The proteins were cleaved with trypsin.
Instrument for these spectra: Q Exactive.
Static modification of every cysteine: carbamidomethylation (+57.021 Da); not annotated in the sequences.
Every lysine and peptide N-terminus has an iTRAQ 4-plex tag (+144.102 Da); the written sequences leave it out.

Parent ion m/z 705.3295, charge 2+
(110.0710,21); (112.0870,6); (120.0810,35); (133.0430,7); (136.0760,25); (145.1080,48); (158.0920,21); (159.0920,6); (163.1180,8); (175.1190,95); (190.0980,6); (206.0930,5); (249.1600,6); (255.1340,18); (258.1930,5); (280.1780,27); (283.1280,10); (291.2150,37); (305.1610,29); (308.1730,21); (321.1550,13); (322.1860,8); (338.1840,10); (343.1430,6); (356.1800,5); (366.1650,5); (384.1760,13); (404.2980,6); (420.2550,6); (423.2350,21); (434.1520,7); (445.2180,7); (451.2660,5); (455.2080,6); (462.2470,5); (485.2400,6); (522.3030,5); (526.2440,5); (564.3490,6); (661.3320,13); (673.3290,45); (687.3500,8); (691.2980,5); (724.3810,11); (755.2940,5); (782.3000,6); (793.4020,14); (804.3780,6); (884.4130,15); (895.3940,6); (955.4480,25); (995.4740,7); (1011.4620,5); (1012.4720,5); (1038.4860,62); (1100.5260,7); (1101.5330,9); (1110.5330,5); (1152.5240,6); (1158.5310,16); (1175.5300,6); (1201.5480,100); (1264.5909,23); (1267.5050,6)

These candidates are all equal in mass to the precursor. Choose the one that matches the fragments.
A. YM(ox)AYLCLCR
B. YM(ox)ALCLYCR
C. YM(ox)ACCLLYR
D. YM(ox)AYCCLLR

Candidate C. For the b and y ions, the match counts are 6 for A, 6 for B, 10 for C and 6 for D.

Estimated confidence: 99%
Peak assignments:
- 175.1190: y1
- 338.1840: y2
- 451.2660: y3
- 564.3490: y4
- 724.3810: y5
- 884.4130: y6
- 955.4480: y7
- 308.1730: b1
- 455.2080: b2
- 526.2440: b3
- 158.0920: y1-NH3
- 321.1550: y2-NH3
- 1038.4860: y8-CH4SO
- 462.2470: b3-CH4SO
- 895.3940: b6-CH4SO
- 280.1780: a1
- 673.3290: parent-CH4SO^2
- 434.1520: int CCL
- 112.0870: immonium R-NH3
- 133.0430: immonium C(cam)
- 136.0760: immonium Y
- 145.1080: intact tag